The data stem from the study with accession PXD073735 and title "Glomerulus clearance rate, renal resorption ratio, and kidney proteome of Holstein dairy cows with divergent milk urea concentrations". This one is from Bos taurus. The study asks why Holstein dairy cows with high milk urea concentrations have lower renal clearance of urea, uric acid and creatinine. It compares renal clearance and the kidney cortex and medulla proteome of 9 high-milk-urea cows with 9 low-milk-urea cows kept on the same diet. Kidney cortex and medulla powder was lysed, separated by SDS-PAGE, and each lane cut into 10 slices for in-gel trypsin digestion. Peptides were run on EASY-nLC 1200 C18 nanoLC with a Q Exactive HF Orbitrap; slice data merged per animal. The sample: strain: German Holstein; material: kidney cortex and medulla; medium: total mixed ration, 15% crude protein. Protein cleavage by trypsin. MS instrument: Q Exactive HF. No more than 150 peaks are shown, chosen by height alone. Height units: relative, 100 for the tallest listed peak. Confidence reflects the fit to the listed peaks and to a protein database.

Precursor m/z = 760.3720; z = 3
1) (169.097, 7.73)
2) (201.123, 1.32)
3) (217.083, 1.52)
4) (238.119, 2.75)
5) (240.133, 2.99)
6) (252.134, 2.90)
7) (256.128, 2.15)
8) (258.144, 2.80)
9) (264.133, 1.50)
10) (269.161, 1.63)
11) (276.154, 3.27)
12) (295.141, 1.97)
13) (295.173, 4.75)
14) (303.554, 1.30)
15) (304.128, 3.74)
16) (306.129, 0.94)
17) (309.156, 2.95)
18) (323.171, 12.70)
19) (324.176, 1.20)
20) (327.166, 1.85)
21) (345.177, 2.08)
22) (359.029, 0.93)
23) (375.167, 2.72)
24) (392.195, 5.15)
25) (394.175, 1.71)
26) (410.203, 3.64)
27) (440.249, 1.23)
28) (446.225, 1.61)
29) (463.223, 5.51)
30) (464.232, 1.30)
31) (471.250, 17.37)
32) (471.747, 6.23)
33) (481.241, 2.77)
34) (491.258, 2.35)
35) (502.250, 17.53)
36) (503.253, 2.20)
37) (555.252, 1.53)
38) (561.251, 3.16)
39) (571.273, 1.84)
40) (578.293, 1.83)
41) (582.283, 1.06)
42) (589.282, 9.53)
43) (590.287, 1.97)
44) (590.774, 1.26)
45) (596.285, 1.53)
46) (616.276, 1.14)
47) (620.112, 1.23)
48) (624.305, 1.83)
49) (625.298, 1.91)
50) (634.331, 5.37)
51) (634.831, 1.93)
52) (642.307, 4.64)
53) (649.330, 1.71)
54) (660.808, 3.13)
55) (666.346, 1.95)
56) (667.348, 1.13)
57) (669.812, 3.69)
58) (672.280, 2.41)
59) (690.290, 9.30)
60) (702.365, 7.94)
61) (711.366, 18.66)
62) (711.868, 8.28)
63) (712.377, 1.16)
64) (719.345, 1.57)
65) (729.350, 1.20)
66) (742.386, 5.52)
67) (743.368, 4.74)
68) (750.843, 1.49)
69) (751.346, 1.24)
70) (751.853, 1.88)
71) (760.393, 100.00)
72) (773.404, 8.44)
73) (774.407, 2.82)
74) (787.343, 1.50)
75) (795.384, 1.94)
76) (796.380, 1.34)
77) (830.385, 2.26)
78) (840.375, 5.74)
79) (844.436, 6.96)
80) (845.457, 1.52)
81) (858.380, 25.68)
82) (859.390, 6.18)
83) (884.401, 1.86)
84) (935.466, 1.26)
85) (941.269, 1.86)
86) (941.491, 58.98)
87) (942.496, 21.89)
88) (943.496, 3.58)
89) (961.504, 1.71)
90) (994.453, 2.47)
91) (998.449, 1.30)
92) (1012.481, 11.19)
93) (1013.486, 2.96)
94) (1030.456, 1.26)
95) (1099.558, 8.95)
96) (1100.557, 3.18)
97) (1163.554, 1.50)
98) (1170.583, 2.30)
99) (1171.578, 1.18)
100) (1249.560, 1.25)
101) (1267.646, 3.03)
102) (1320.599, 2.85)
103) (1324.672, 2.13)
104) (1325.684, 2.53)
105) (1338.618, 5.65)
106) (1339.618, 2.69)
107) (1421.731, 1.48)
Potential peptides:
* TDKTDEPAPGPASAPAALSPEEK (prob. 99%)
Modified residues: none
Precursor error: -1.0 ppm
Cleavages seen: 18 of 22
Protein match: Tensin-1 (TNS1, Q9GLM4)
Residues the ladder does not order: T1-D2, S13-A14, P20-E21, E22-K23
Assigned peaks:
mz,ion
276.154,y2+
502.250,y4+
589.282,y5+
295.141,y5++
702.365,y6+
773.404,y7+
844.436,y8+
941.491,y9+
471.250,y9++
1099.558,y11+
1170.583,y12+
1267.646,y13+
634.331,y13++
1324.672,y14+
1421.731,y15+
711.366,y15++
217.083,b2+
345.177,b3+
446.225,b4+
561.251,b5+
690.290,b6+
787.343,b7+
394.175,b7++
858.380,b8+
555.252,b11++
590.774,b12++
1338.618,b14+
669.812,b14++
258.144,y2-H2O+
571.273,y5-H2O+
327.166,b3-H2O+
672.280,b6-H2O+
840.375,b8-H2O+
994.453,b10-H2O+
1249.560,b13-H2O+
1320.599,b14-H2O+
660.808,b14-H2O++
830.385,a8+
169.097,internal-PA
201.123,internal-LS
238.119,internal-PAS-H2O
240.133,internal-APA
252.134,internal-PGP
256.128,internal-PAS
323.171,internal-PAPG
410.203,internal-PGPAS
440.249,internal-PAALS
481.241,internal-PGPASA
491.258,internal-PAPGPA
324.176,internal-PAPG 13C
471.747,y9++ 13C
503.253,y4+ 13C
590.287,y5+ 13C
634.831,y13++ 13C
711.868,y15++ 13C
774.407,y7+ 13C
859.390,b8+ 13C
942.496,y9+ 13C
943.496,y9+ 13C2
1100.557,y11+ 13C
1171.578,y12+ 13C
1325.684,y14+ 13C
1339.618,b14+ 13C